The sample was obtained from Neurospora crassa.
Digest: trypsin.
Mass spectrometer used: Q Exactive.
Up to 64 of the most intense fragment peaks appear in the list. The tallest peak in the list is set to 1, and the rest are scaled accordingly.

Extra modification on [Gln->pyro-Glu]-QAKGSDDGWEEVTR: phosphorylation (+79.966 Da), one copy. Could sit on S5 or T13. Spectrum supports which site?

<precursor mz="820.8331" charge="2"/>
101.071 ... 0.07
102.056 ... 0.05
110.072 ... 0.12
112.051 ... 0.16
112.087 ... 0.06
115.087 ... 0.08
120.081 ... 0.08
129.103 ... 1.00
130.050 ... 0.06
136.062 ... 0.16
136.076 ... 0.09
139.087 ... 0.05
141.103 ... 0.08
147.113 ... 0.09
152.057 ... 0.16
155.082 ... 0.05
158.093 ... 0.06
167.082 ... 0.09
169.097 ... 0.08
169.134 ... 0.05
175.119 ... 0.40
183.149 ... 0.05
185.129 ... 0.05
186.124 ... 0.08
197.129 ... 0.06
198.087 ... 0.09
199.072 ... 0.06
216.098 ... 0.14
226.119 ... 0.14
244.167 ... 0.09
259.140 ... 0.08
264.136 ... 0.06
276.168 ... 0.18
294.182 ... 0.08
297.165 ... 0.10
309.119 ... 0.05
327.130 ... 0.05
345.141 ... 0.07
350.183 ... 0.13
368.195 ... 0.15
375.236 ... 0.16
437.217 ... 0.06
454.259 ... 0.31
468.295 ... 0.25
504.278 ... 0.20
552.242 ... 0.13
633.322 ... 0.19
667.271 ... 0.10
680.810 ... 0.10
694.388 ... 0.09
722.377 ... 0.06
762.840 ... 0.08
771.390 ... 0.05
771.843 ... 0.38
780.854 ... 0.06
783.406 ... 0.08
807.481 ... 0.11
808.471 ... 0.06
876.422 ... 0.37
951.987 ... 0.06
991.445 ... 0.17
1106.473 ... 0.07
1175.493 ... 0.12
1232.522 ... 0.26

A modification at S5 accounts for y4+ at 504.278, y5+ at 633.322 and y7+ at 876.422, whereas one at T13 does not. With the modification at S5, the peptide reads [Gln->pyro-Glu]-QAKGS[Phospho]DDGWEEVTR.

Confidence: 0.99
Peak labels: 175.119 -> y1+; 276.168 -> y2+; 375.236 -> y3+; 504.278 -> y4+; 633.322 -> y5+; 876.422 -> y7+; 991.445 -> y8+; 1106.473 -> y9+; 368.195 -> b4+; 158.093 -> y1-NH3+; 259.140 -> y2-NH3+; 1175.493 -> y10-H3PO4+; 1232.522 -> y11-H3PO4+; 680.810 -> y12-H3PO4++; 350.183 -> b4-H2O+; 437.217 -> b5-H3PO4+; 552.242 -> b6-H3PO4+; 667.271 -> b7-H3PO4+; 155.082 -> a2+; 771.843 -> precursor-H3PO4++; 186.124 -> int(KG); 101.071 -> imm Q; 102.056 -> imm E; 112.087 -> imm R-NH3